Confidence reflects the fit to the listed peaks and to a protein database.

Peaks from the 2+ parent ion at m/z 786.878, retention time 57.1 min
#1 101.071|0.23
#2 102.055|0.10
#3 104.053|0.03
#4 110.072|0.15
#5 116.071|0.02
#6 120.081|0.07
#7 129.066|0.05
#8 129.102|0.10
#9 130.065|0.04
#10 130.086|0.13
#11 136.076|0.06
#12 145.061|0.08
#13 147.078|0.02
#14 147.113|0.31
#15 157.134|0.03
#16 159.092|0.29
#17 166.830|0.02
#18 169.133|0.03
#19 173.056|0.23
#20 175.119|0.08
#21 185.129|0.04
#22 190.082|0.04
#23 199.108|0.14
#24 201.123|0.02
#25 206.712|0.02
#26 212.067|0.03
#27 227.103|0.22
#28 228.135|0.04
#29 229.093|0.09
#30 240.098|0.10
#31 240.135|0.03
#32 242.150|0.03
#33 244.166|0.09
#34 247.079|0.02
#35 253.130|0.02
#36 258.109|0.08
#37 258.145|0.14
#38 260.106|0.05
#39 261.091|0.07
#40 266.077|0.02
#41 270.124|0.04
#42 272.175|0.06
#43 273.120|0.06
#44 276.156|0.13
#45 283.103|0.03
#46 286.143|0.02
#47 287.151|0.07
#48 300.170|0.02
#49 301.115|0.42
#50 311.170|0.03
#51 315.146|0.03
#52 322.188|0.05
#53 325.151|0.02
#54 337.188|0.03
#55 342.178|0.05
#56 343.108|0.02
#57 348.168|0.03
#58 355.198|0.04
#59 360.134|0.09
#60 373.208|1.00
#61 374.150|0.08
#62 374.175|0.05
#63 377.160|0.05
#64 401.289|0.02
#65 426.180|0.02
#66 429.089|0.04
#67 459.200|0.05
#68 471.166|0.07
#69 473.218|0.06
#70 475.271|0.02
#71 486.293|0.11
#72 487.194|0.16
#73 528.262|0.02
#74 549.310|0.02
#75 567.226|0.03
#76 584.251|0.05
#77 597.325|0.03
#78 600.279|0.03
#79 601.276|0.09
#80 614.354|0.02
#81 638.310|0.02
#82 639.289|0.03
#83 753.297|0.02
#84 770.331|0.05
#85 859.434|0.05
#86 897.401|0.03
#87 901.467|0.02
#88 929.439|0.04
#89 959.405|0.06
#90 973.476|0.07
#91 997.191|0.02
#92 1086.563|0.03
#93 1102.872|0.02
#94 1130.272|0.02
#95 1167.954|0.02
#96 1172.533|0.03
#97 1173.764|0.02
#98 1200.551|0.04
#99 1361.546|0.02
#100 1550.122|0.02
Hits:
1. (carb)-EQWLNNMQIPEK (confidence 0.99)
Modified residues: carbamylation on the N-terminus; Molecular formula: C68H105N19O22S; Matched intensity: 69%; Bonds covered: 10 of 11; From protein: Spectrin beta chain, non-erythrocytic 1 (SPTBN1, Q01082); Taxon: Homo sapiens; Order not shown by the fragments: N6-M7
Assigned peaks:
101.071: immonium Q
102.055: immonium E
104.053: immonium M
129.102: y1-H2O
130.086: y1-NH3
145.061: a1
147.113: y1
159.092: immonium W
173.056: b1
199.108: internal PE-CO
227.103: internal PE
228.135: internal LN
229.093: internal NN
242.150: internal QI
258.145: y2-H2O
260.106: internal MQ
272.175: internal WL-CO
273.120: a2
276.156: y2
283.103: b2-H2O
287.151: internal QW-CO
300.170: internal WL
301.115: b2
315.146: internal QW
342.178: internal LNN
355.198: y3-H2O
360.134: internal NNM
373.208: y3
374.150: internal NMQ
459.200: a3
473.218: internal LNNM
486.293: y4
487.194: b3
597.325: y5-NH3
600.279: b4
614.354: y5
859.434: y7
959.405: b7
973.476: y8
1086.563: y9
1200.551: b9

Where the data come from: Sample organism: Homo sapiens. Experimental condition: clinical group: histologically normal; time: adult; material: CD4+ T cells; extract: basic reversed-phase peptide fractionation; method: basic reversed-phase fractionation, LTQ Orbitrap Velos; fraction: 07. The protease used was trypsin. The spectra were recorded with HCD fragmentation.